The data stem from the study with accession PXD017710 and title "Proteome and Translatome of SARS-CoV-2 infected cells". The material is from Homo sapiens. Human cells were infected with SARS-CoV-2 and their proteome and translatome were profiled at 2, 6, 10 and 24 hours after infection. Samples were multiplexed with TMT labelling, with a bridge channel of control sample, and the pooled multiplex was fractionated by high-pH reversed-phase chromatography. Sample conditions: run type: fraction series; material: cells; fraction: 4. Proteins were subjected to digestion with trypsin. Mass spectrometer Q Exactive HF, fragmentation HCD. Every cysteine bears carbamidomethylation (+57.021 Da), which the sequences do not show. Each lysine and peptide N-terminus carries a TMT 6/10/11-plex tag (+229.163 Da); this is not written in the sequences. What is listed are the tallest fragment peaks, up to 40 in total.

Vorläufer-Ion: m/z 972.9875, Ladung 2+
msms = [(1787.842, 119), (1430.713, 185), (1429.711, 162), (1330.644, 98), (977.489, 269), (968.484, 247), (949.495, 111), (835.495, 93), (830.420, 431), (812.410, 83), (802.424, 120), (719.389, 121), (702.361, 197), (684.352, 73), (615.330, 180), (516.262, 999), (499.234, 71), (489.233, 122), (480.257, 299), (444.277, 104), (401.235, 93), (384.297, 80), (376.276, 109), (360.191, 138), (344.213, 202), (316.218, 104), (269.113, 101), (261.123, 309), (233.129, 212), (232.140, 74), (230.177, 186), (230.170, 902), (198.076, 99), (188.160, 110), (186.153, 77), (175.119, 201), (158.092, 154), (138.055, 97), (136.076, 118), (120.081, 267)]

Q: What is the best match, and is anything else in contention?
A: NGDVSQFPYVEFTGR
Conf.: high, 99%

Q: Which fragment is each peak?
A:
y1	175.119
y2	232.140
y4	480.257
y8	968.484
y11	1330.644
y12	1429.711
b1	344.213
b2	401.235
b3	516.262
b4	615.330
b5	702.361
b6	830.420
b7	977.489
y1-NH3	158.092
b3-NH3	499.234
b5-H2O	684.352
b6-H2O	812.410
a1	316.218
a6	802.424
a7	949.495
internal PY-CO	233.129
internal PY	261.123
internal PYV	360.191
internal PYVE	489.233
immonium F	120.081
immonium Y	136.076
intact tag	230.170
y12 isotope	1430.713

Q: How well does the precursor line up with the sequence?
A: Using the theoretical m/z of 972.9863, one obtains an error of +1.2 ppm.